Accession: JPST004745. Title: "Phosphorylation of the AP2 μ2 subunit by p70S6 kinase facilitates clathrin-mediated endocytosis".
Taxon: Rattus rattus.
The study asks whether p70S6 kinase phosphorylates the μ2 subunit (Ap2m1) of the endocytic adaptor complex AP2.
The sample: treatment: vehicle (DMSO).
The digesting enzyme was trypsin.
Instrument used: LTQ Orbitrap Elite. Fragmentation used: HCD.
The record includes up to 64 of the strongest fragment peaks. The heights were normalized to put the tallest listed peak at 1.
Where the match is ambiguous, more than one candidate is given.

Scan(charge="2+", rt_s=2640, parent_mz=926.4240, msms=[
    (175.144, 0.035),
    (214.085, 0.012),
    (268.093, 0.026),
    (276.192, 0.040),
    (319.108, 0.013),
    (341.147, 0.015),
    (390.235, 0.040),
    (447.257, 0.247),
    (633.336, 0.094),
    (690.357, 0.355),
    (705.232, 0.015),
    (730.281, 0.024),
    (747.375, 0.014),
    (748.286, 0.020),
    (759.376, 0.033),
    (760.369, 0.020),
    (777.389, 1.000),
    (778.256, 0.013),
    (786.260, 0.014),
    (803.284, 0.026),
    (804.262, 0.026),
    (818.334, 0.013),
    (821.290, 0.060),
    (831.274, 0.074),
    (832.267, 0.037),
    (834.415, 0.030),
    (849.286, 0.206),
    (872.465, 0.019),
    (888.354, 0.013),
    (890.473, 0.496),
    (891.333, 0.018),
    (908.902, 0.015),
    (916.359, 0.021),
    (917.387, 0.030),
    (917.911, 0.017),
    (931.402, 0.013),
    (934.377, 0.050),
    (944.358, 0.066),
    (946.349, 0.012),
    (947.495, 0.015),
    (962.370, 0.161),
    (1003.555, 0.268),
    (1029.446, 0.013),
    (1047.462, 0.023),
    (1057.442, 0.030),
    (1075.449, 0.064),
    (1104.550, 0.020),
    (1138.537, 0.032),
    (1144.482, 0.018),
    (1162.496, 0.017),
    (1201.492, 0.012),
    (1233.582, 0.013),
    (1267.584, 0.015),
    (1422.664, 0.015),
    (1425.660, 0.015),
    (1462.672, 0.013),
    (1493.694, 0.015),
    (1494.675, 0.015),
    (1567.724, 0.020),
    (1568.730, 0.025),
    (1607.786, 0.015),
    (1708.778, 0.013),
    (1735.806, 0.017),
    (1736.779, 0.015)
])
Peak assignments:
y7 777.389
y8 890.473
y6 690.357
y9 1003.555
b7 849.286
b8 962.370
b7-H2O 831.274
b8-H2O 944.358
b9 1075.449
b7-NH3 832.267
y7-H2O 759.376
b9-H2O 1057.442
y7-NH3 760.369
y8-H2O 872.465
b10-H2O 1144.482
precursor-NH3 2+ 917.911
b10 1162.496
Sequence: (ac)-ASC(cam)DRGC(cam)LLSPGEIM(ox)K (0.75) or (ac)-ASC(cam)DRGC(cam)LLSP(ox)GEIMK (0.05) or other (0.20)
The doubt is over which residue is modified.
Observed mass: 1850.833 Da